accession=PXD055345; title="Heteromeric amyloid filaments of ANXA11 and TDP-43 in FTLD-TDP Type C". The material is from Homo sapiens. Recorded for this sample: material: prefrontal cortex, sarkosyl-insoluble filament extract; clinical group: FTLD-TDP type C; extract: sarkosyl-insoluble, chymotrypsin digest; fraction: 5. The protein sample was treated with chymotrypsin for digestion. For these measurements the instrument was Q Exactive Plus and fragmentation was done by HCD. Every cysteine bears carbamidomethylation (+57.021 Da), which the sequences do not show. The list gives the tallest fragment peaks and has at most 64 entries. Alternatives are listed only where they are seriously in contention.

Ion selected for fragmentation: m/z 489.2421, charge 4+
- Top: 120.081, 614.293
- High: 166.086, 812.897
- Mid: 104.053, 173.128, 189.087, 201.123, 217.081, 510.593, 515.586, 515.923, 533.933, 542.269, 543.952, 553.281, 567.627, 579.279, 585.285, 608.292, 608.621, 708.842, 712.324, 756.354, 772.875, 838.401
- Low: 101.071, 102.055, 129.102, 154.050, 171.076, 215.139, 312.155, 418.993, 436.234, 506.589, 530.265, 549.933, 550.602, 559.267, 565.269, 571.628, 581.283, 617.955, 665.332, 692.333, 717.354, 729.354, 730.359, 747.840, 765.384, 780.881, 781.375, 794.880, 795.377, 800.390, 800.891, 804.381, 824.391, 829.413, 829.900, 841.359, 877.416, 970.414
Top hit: LSELQRKEEEMRQMF
P(correct): 99%
Modifications: none | Formula: C82H136N24O27S2 | Precursor error: -2.8 ppm | Backbone bonds with an ion: 12 of 14 | Protein: Septin-8 (SEPTIN8, Q92599) | Protein positions: 334-348 | Measured neutral mass: 1952.939 Da
Labelled peaks: {"101.071": "Imm-Q", "102.055": "Imm-E", "104.053": "Imm-M", "120.081": "Imm-F", "166.086": "y1", "173.128": "a2", "189.087": "SE-28 internal", "201.123": "b2", "217.081": "SE internal", "312.155": "b3-18", "510.593": "b12^3", "542.269": "y12^3", "553.281": "b13^3", "581.283": "y4", "585.285": "y13^3", "614.293": "y14^3", "692.333": "y10^2", "712.324": "y5", "747.840": "y11-17^2", "756.354": "y11^2", "765.384": "b12^2", "804.381": "y12-17^2", "812.897": "y12^2", "829.413": "b13^2", "841.359": "y6", "877.416": "y13^2", "970.414": "y7"}